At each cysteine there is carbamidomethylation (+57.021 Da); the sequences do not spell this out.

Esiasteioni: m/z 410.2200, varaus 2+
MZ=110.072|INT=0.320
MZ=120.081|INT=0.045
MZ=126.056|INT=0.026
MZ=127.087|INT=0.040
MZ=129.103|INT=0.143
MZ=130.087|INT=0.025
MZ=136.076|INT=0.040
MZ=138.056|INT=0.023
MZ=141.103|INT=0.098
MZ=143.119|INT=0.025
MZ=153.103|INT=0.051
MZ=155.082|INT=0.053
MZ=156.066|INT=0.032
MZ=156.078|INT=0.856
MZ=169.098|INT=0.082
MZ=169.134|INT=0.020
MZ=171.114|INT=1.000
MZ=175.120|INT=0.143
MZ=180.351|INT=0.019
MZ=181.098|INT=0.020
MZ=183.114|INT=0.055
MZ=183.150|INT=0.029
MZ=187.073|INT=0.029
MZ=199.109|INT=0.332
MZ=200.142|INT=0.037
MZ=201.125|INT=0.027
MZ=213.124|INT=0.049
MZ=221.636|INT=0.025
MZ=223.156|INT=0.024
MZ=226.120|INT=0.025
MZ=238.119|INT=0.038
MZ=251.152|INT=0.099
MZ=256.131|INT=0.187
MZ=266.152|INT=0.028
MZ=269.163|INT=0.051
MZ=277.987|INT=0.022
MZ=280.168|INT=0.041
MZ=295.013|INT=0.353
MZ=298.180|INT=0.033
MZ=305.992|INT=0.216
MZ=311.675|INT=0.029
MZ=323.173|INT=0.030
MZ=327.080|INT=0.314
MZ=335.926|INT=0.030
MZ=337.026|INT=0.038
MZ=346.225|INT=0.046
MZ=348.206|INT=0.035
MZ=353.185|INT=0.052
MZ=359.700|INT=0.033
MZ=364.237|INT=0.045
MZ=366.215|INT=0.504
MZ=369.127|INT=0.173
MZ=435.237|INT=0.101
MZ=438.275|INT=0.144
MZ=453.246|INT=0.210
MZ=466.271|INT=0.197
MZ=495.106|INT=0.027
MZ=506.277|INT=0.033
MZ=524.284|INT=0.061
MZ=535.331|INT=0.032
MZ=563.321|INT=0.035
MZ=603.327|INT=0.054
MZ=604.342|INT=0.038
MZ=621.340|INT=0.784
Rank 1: TPPASPLH [fairly confident]
Mods: none
Molecular formula: C37H58N10O11
Precursor error: -3.9 ppm
Bond coverage: 7 of 7
From protein: Copine-5 (CPNE5, Q9HCH3)
Residues whose order the peaks leave open: none
Marked peaks: y1+ at 156.078, y2+ at 269.163, y3+ at 366.215, y4+ at 453.246, y5+ at 524.284, y6+ at 621.340, y7++ at 359.700, b2+ at 199.109, y2-H2O+ at 251.152, y3-H2O+ at 348.206, y4-H2O+ at 435.237, y5-H2O+ at 506.277, y6-H2O+ at 603.327, b2-H2O+ at 181.098, a2+ at 171.114, int PA-CO at 141.103, int PA at 169.098, int PAS-H2O at 238.119, int PAS at 256.131, int PPA at 266.152, int SPL-H2O at 280.168, int SPL at 298.180, int PPAS at 353.185, int PASPL at 466.271, int PPASPL at 563.321, H immonium at 110.072

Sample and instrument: Sample origin: Homo sapiens. Precursor fragmentation: HCD.